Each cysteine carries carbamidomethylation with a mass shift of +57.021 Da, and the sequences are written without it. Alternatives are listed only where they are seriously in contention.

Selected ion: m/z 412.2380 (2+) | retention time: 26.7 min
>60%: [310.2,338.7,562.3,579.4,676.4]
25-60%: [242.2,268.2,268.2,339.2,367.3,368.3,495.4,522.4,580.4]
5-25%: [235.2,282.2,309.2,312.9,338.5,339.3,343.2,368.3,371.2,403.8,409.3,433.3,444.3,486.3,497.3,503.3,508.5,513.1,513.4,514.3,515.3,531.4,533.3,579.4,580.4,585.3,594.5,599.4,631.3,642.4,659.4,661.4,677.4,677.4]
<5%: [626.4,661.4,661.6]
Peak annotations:
y2 +KY: 310.2
y3 +V: 409.3
y4 +L: 522.4
y5 +G: 579.4
y6 +P: 676.4
y6++: 338.7
b6: 642.4
y6-NH3: 659.4
y6 M+1: 677.4
First choice: FPGLVKY
Confidence in the match: 99%
Other possibilities: -
Chemical formula: C42H62N8O9
Explained intensity: 33%
Observed mass: 822.461 Da

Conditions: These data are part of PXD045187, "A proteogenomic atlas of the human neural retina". The specimen is from Homo sapiens. Enzyme used for proteolysis: chymotrypsin. Measured on timsTOF Pro 2. Expect fragment mass errors of up to 0.5 m/z.